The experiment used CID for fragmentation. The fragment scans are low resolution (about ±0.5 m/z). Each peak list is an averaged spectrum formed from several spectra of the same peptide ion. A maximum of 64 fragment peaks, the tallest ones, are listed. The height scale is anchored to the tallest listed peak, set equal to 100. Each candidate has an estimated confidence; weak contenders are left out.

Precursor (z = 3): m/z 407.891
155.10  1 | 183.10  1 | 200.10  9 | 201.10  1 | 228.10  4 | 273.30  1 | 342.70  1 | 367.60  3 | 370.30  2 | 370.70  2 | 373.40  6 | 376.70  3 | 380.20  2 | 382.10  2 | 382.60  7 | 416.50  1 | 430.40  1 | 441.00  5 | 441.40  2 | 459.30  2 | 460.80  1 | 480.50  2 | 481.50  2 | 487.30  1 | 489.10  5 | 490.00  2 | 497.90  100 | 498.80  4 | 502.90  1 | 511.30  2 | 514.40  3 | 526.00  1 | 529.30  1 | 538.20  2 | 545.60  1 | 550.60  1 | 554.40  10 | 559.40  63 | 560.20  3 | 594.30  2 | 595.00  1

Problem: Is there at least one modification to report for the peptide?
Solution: No, none to report.

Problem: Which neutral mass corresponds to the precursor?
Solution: 1220.651 Da, from (m/z − 1.00728) × 3.

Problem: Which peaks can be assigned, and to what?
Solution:
200.10	a2
228.10	b2
441.00	y7^2+
497.90	y8^2+
554.40	y9^2+

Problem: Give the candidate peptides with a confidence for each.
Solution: NINFSTELRK - near certain, 99%

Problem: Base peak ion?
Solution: The identity of the m/z 497.90 peak is y8^2+: the last 8 residues (NFSTELRK), charge 2+.

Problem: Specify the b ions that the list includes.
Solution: b2.